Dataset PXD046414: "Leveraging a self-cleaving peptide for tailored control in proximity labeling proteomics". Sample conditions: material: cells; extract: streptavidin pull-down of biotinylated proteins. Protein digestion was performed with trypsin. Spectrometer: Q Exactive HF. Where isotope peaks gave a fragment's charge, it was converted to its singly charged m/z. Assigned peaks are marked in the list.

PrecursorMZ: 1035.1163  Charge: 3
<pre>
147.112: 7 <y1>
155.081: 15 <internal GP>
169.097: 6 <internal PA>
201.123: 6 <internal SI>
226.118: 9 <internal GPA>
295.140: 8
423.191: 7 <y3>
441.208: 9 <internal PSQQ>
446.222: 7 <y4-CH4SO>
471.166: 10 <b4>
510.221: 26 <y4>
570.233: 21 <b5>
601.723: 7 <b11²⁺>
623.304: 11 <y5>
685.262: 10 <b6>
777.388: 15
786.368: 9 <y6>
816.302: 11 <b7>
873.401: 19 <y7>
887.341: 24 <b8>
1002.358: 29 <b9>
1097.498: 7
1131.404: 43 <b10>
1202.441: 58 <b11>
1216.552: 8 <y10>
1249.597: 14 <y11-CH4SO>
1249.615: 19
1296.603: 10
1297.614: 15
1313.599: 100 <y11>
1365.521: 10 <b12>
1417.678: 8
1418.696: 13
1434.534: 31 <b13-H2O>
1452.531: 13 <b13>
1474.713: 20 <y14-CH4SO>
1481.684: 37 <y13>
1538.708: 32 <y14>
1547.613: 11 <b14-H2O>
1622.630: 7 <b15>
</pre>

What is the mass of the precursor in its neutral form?
The neutral mass is 3102.327 Da, from (m/z − 1.00728) × 3.

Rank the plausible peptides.
N(deam)SMHVDMADEAYSIGPAPSQQSYLSM(ox)EK
Reliability: highly likely, 95%

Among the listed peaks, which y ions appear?
y1, y3, y4, y5, y6, y7, y10, y11, y13 and y14.

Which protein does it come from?
Methylcrotonoyl-CoA carboxylase subunit alpha, mitochondrial (MCCC1, Q96RQ3), residues 85 to 112.

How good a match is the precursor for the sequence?
theoretical_mz=1035.1158; error=+0.5 ppm.

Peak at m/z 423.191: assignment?
The peak at m/z 423.191 comes from y3, that is, the last 3 residues (MEK), charge 1+.